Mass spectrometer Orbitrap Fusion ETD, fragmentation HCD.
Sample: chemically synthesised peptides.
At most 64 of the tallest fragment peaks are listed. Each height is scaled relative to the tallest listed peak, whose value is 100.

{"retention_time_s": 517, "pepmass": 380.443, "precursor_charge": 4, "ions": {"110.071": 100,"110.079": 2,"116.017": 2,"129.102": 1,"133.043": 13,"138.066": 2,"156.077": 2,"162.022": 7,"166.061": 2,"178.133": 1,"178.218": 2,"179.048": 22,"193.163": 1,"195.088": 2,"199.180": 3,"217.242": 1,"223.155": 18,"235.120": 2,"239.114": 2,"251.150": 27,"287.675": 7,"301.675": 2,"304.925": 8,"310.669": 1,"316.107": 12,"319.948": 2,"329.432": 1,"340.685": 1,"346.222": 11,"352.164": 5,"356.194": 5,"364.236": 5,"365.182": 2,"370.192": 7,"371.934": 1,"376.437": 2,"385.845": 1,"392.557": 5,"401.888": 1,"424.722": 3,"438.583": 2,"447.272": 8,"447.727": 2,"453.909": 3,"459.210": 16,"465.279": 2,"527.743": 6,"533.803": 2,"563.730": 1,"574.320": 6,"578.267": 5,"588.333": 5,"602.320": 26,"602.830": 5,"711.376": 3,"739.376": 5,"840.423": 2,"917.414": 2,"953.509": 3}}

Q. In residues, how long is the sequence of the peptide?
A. The peptide has 13 residues.

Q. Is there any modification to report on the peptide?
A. Yes, modified as follows: carbamidomethylation on C13.

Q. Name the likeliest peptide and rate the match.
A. HLLTHGGPRPHHC(cam) - 0.99

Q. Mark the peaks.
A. {"110.071": "imm. H", "133.043": "imm. C(cam)", "179.048": "y1", "195.088": "internal HG", "223.155": "a2", "235.120": "internal PH", "239.114": "internal TH", "251.150": "b2", "301.675": "b5^2+", "316.107": "y2", "346.222": "b3-18", "352.164": "y9^3+", "356.194": "b10^3+", "364.236": "b3", "385.845": "y10^3+", "401.888": "b11^3+", "447.272": "b4-18", "459.210": "y8^2+", "465.279": "b4", "527.743": "y9^2+", "533.803": "b10^2+", "578.267": "y10^2+", "917.414": "y8"}

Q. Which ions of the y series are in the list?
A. y1, y2, y8, y9 and y10.

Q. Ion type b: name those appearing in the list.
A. b2, b3, b4, b5, b10 and b11.

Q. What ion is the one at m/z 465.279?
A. m/z 465.279 corresponds to b4, i.e. the first 4 residues (HLLT), charge 1+.